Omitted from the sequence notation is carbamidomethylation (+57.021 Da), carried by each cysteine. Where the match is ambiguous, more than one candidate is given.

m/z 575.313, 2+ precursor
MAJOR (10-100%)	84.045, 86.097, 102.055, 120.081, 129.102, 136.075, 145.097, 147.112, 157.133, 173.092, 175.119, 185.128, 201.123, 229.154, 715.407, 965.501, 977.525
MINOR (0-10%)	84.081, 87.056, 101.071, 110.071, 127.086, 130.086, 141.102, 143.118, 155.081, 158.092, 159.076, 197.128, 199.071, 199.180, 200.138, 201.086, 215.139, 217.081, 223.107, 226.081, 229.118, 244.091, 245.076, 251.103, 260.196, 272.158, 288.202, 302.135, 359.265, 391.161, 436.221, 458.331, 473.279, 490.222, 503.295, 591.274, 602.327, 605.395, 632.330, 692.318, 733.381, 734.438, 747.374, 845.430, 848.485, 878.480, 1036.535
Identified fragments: {"147.112": "y1", "260.196": "y2", "359.265": "y3", "458.331": "y4", "605.395": "y5", "734.438": "y6", "848.485": "y7", "977.525": "y8", "173.092": "b2", "302.135": "b3", "129.102": "y1-H2O", "130.086": "y1-NH3", "155.081": "b2-H2O", "145.097": "a2", "201.086": "int AE", "226.081": "int EN-H2O", "244.091": "int EN", "391.161": "int NEF", "84.045": "imm(E-H2O)", "84.081": "imm(K-NH3)", "86.097": "imm(L/I)", "87.056": "imm(N)", "102.055": "imm(E)", "120.081": "imm(F)"}
Call: TAENEFVVLK [90%]
Chemical formula: C52H84N12O17 | Calculated mass: 1148.6077 Da | Share of listed intensity explained: 56% | Cleavages seen: 8 of 9 | Measured neutral mass: 1148.611 Da | Specificity: one end was not made by the enzyme | Stretches of unproven order: T1-A2

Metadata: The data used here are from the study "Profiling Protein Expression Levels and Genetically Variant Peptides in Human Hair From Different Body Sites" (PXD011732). The material is from Homo sapiens. Protein cleavage by trypsin. Mass spectrometer Q Exactive, fragmentation HCD.